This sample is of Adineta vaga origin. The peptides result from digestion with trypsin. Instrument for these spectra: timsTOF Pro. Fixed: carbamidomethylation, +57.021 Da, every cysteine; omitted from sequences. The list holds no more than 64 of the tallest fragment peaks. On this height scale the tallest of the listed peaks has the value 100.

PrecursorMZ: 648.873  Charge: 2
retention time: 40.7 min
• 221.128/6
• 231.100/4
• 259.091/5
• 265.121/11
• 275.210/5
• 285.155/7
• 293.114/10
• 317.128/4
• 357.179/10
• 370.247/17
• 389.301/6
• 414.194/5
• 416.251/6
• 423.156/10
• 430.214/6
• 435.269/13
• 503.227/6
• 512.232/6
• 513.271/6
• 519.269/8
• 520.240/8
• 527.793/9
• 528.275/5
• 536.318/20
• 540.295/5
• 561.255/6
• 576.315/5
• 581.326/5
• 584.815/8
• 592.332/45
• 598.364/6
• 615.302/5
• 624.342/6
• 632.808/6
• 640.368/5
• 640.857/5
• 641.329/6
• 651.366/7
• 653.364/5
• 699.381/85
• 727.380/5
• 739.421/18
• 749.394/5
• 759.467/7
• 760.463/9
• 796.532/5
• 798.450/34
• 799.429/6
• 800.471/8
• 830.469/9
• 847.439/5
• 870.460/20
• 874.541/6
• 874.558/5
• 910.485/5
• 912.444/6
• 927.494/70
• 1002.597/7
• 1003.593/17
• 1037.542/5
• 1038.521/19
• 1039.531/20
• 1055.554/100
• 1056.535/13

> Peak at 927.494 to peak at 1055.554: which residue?
Gap 128.060: glutamine (Q), residue mass 128.059.

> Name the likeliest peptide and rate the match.
LKQEVYTFLR
Conf.: 99%

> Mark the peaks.
357.179 internal-QEV
370.247 b3
435.269 y3
519.269 y8-H2O^2
520.240 internal-QEVY
528.275 y8^2
536.318 y4
581.326 b5-NH3
592.332 y9^2
598.364 b5
640.368 prec-NH3^2
699.381 y5
798.450 y6
910.485 y7-NH3
927.494 y7
1037.542 y8-H2O
1038.521 y8-NH3
1039.531 y8-NH3 iso1
1055.554 y8

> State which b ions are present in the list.
b3 and b5.

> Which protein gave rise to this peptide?
Uncharacterized protein (EDS130_LOCUS898, A0A813MWT0, Adineta ricciae), residues 106 to 115; the same sequence is also encoded elsewhere (other genes: 3).